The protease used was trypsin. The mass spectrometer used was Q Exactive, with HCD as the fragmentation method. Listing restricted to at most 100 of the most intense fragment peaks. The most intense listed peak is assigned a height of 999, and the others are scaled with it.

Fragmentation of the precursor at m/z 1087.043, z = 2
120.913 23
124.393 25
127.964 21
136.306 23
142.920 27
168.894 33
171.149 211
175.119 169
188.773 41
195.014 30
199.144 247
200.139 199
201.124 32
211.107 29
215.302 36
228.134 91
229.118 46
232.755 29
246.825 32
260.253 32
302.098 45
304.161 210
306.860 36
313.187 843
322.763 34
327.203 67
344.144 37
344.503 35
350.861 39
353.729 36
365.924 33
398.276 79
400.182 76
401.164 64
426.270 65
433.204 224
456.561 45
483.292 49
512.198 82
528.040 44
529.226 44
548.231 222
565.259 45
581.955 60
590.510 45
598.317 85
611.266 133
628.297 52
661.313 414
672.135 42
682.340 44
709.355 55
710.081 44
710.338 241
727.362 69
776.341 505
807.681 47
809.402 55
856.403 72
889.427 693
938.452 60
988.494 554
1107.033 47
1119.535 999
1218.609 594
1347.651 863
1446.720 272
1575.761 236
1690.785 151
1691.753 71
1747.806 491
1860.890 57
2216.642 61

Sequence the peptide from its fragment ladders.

The 2+ precursor ion, m/z 1087.043, has neutral mass 2172.071 Da.

Reading from the C-terminal end, the y series starts at water plus a proton (19.018):
y1 175.119: +156.101 = R
y2 304.161: +129.042 = E
y3 433.204: +129.043 = E
y4 548.231: +115.027 = D
y5 661.313: +113.082 = L/I
y6 776.341: +115.028 = D
y7 889.427: +113.086 = L/I
y8 988.494: +99.067 = V
y9 1119.535: +131.041 = M
y10 1218.609: +99.074 = V
y11 1347.651: +129.042 = E
y12 1446.720: +99.069 = V
y13 1575.761: +129.041 = E
y14 1690.785: +115.024 = D
y15 1747.806: +57.021 = G
y16 1860.890: +113.084 = L/I
The gap from the last y ion to the whole peptide (MH+) is 312.19, which corresponds to maybe R + R

With a proton (1.007) as the starting point, the b ladder from the N-terminus reads:
b2 199.144: +198.137 = maybe V + V
b3 313.187: +114.043 = N
b4 426.270: +113.083 = L/I
b5 483.292: +57.022 = G
b6 598.317: +115.025 = D
b7 727.362: +129.045 = E

Combined: [198.137 Da]NLGDEVEVMVLDLDEER. These steps give only the mass of each gap. Any L could be I.

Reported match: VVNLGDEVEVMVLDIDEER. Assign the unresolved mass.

VV accounts for the 198.137 gap (calc. 198.137).
The peptide's calculated mass is 2172.062 Da.

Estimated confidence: 99%
What each peak is: 171.15 -> a(2), 175.12 -> y(1), 199.14 -> b(2), 200.14 -> int(NL-CO), 201.12 -> int(EV-CO), 211.11 -> int(EV-H2O), 228.13 -> int(NL), 229.12 -> int(EV), 302.10 -> int(GDE), 304.16 -> y(2), 313.19 -> b(3), 327.20 -> int(VNL), 344.14 -> int(DEV), 398.28 -> a(4), 400.18 -> int(NLGD), 401.16 -> int(GDEV), 426.27 -> b(4), 433.20 -> y(3), 483.29 -> b(5), 548.23 -> y(4), 598.32 -> b(6), 661.31 -> y(5), 709.36 -> b(7)-H2O, 710.34 -> b(7)-NH3, 727.36 -> b(7), 776.34 -> y(6), 809.40 -> b(8)-NH3, 889.43 -> y(7), 938.45 -> b(9)-NH3, 988.49 -> y(8), 1119.54 -> y(9), 1218.61 -> y(10), 1347.65 -> y(11), 1446.72 -> y(12), 1575.76 -> y(13), 1690.79 -> y(14), 1747.81 -> y(15), 1860.89 -> y(16)